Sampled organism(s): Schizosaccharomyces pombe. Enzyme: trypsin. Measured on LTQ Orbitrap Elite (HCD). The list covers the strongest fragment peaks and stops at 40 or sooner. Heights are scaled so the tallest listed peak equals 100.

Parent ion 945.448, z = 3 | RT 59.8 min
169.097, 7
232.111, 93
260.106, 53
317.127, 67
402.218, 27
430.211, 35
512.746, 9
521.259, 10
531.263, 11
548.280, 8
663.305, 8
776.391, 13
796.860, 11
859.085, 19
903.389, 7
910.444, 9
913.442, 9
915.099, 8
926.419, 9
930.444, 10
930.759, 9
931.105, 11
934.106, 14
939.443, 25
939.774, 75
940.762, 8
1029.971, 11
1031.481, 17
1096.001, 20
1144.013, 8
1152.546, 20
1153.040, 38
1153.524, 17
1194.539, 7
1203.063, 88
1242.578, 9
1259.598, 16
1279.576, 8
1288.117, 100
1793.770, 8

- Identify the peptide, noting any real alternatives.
  C(+57.02)VGITIETRPDYC(+57.02)LDQHLDEMLR, probability 0.99

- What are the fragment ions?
  232.111	a2
260.106	b2
317.127	b3
402.218	y3-NH3
430.211	b4
512.746	y8-NH3(2+)
521.259	y8(2+)
531.263	b5
548.280	y4
663.305	y5
776.391	y6
796.860	y12(2+)
859.085	y21(3+)
913.442	y7
939.443	precursor-H2O(3+)
939.774	precursor-NH3(3+)
1029.971	b17(2+)
1031.481	y16(2+)
1096.001	y17(2+)
1144.013	b19(2+)
1152.546	y18(2+)
1153.040	y18(2+) M+1
1194.539	y19-NH3(2+)
1203.063	y19(2+)
1259.598	y20(2+)
1288.117	y21(2+)